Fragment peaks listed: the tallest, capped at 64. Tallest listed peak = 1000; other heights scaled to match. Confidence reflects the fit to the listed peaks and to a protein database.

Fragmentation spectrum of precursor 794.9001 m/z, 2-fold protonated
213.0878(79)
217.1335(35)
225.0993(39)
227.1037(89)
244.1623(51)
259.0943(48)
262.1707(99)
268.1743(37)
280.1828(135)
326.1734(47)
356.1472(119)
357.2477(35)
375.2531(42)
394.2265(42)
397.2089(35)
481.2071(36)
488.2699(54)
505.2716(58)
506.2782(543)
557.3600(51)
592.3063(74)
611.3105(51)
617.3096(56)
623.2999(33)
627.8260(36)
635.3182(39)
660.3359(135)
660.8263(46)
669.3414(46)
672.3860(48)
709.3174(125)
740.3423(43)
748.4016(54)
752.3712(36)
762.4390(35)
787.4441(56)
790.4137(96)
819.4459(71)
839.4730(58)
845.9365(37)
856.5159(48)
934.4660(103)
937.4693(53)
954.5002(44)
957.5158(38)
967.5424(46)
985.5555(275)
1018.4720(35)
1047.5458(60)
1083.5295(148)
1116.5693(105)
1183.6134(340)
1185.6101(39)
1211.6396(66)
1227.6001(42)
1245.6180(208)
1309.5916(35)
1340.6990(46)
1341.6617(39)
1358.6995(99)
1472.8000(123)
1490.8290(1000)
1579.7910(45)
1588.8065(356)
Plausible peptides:
#1 K[Label:2H(4)]LES[Phospho]LDALEPEEK[Label:2H(4)] - high
Elemental formula: C65H102[2H]8N15O28P
Calculated monoisotopic mass: 1587.7884 Da
Error: -1.8 ppm
Matched intensity: 50%
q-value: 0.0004
Source protein: Kinesin-like protein KIF22 (KIF22, Q14807)
Organism: Homo sapiens
Measured neutral mass: 1587.786 Da
Order taken from the database: K1-E3, P10-E11, E12-K13
Peak assignments: 280.1828 y(2)+, 506.2782 y(4)+, 635.3182 y(5)+, 748.4016 y(6)+, 819.4459 y(7)+, 934.4660 y(8)+, 1047.5458 y(9)+, 375.2531 b(3)+, 954.5002 b(8)+, 1083.5295 b(9)+, 262.1707 y(2)-H2O+, 488.2699 y(4)-H2O+, 617.3096 y(5)-H2O+, 1116.5693 y(10)-H3PO4+, 1245.6180 y(11)-H3PO4+, 623.2999 y(11)-H3PO4++, 1358.6995 y(12)-H3PO4+, 357.2477 b(3)-H2O+, 557.3600 b(5)-H3PO4+, 672.3860 b(6)-H3PO4+, 856.5159 b(8)-H3PO4+, 937.4693 b(8)-NH3+, 985.5555 b(9)-H3PO4+, 1211.6396 b(11)-H3PO4+, 1340.6990 b(12)-H3PO4+, 1588.8065 prec+, 227.1037 int. EP, 259.0943 int. EE, 356.1472 int. EPE

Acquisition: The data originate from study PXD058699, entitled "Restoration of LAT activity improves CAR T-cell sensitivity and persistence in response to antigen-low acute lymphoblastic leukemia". The sample was obtained from Homo sapiens. Proteins were proteolysed with trypsin. Measurements were performed with Q Exactive HF-X as the instrument. Fragment peaks have been charge-reduced to 1+ wherever their charge could be determined.